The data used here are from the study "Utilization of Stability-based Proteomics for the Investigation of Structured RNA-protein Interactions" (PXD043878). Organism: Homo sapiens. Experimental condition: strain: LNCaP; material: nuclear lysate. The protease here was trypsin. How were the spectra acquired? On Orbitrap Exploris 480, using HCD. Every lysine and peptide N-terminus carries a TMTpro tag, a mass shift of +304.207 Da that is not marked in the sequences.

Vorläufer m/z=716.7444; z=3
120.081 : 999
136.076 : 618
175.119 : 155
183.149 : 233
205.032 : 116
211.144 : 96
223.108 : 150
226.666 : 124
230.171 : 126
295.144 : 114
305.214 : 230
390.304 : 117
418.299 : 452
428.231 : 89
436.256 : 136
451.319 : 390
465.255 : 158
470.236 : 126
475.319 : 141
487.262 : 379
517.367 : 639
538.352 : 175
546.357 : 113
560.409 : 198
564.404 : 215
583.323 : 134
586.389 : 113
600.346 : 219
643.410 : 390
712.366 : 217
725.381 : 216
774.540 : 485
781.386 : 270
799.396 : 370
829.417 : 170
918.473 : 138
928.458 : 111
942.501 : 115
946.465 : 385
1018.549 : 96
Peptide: MFESFIESVPLLK [99%]
Formula: C89[13C]14H164N16[15N]4O26S | Precursor mass error: -3.9 ppm | Backbone bonds with an ion: 8 of 12 | From protein: cAMP-dependent protein kinase type II-alpha regulatory subunit (PRKAR2A, P13861) | Organism: Homo sapiens | Precursor neutral mass: 2147.211 Da | Stretches of unproven order: I6-V9, P10-L11
Peak assignments: imm F (120.081) | tag ion (305.214) | b1 (436.256) | y1 (451.319) | y2 (564.404) | b2 (583.323) | b3 (712.366) | y4 (774.540) | b4-H2O (781.386) | b4 (799.396) | a5 (918.473) | b5-H2O (928.458) | b5 (946.465)